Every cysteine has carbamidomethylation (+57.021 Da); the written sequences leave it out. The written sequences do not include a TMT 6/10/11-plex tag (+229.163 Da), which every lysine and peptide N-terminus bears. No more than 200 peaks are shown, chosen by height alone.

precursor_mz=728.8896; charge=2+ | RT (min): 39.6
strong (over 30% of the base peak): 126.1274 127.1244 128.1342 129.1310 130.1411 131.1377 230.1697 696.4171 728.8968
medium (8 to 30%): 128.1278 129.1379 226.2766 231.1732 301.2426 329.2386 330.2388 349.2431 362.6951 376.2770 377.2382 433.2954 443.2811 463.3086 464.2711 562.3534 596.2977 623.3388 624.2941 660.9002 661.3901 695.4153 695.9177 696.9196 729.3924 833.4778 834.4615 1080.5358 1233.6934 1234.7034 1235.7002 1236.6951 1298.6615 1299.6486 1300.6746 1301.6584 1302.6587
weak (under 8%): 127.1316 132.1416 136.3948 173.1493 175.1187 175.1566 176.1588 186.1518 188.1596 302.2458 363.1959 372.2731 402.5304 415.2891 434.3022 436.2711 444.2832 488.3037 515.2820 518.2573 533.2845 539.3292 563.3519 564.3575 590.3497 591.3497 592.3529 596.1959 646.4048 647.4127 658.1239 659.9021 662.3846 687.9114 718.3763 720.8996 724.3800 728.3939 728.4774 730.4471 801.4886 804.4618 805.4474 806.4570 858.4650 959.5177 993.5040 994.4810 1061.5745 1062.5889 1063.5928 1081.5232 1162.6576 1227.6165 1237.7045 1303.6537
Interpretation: FSCPLCSK
P(correct): 99%
Mods: only the fixed ones
Mass error: +1.8 ppm
Explained intensity: 55%
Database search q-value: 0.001
Neutral mass: 1455.765 Da
Stretches of unproven order: P4-L5
Fragment annotation:
m/z 376.2770: y1 +K
m/z 463.3086: y2 +S
m/z 623.3388: y3 +C
m/z 833.4778: y5 +PL
m/z 993.5040: y6 +C
m/z 1080.5358: y7 +S
m/z 377.2382: b1 +F
m/z 464.2711: b2 +S
m/z 624.2941: b3 +C
m/z 994.4810: b6 +PLC
m/z 349.2431: a1
m/z 436.2711: a2
m/z 596.2977: a3
m/z 230.1697: cleaved tag
m/z 126.1274: reporter ion
m/z 127.1244: reporter ion
m/z 127.1316: reporter ion
m/z 128.1278: reporter ion
m/z 128.1342: reporter ion
m/z 129.1310: reporter ion
m/z 129.1379: reporter ion
m/z 130.1411: reporter ion
m/z 131.1377: reporter ion
m/z 132.1416: reporter ion iso1
m/z 231.1732: cleaved tag iso1

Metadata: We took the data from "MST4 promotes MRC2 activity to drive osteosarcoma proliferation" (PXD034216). The sample was obtained from Homo sapiens. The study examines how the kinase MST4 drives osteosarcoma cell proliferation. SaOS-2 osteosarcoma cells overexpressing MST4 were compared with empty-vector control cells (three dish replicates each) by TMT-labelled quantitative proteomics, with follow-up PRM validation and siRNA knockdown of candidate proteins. Protease for the digest: trypsin. Mass spectrometer: Orbitrap Fusion. Fragmentation method: HCD.